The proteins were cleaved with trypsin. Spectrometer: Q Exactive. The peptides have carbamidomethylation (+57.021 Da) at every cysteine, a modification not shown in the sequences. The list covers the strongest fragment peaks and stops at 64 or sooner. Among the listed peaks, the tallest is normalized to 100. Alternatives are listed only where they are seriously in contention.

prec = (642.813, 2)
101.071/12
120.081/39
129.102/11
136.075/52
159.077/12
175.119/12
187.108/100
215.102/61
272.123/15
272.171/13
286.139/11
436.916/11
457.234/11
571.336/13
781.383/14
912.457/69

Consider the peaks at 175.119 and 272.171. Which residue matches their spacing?
Subtraction gives 97.052, which matches the residue mass of proline (P) (97.053).

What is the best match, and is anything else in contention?
#1 DVGTPDEWIPR, 99%

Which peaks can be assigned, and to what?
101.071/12 [?]
120.081/39 [?]
129.102/11 [?]
136.075/52 [?]
159.077/12 [int GT]
175.119/12 [y1]
187.108/100 [a2]
215.102/61 [b2]
272.123/15 [b3]
272.171/13 [y2]
286.139/11 [?]
436.916/11 [?]
457.234/11 [?]
571.336/13 [y4]
781.383/14 [?]
912.457/69 [y7]